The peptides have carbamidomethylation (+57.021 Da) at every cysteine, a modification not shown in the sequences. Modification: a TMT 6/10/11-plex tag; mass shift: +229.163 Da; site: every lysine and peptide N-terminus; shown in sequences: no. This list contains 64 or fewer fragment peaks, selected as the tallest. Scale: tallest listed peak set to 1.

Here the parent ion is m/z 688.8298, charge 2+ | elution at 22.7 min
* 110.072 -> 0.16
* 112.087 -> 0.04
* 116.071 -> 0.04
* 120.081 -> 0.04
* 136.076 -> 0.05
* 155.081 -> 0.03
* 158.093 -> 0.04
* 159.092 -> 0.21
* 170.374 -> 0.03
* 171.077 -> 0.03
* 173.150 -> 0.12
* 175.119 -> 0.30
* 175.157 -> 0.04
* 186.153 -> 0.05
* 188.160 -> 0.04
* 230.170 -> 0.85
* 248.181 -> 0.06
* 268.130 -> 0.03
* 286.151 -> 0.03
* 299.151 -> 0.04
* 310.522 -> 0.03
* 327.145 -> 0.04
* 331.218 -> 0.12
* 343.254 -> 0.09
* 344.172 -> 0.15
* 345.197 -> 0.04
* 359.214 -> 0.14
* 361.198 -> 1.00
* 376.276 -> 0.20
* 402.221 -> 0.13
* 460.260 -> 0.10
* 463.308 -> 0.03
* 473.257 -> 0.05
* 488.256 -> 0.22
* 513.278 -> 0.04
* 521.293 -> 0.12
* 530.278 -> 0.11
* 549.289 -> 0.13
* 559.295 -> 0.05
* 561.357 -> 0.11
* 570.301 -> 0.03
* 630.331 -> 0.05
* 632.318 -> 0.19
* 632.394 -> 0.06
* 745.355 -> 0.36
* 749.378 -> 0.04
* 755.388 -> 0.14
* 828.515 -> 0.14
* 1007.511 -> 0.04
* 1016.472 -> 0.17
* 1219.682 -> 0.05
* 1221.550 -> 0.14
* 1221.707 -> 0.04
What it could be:
#1 EEAADVGDWR (confidence 0.99)
PTMs: only the fixed ones
Chemical formula: C56[13C]4H90N15[15N]O21
Calculated mass: 1375.6571 Da
Precursor mass error: -8.7 ppm
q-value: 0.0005
Protein match: Troponin I type 2a (Skeletal, fast), tandem duplicate 3 isoform X1 (tnni2a.3, A0AC58IUX8)
Residues: 146-155
Residues whose order the peaks leave open: V6-D8
Fragment matches: 112.087 -> immonium R-17 | 158.093 -> y1-17 | 159.092 -> immonium W | 175.119 -> y1 | 230.170 -> tag ion | 331.218 -> a1 | 344.172 -> y2-17 | 359.214 -> b1 | 361.198 -> y2 | 460.260 -> a2 | 488.256 -> b2 | 559.295 -> b3 | 630.331 -> b4 | 632.318 -> y5 | 745.355 -> b5 | 1016.472 -> b8

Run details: This sample is of Danio rerio origin. Digestion: trypsin. The instrument in this experiment was Q Exactive.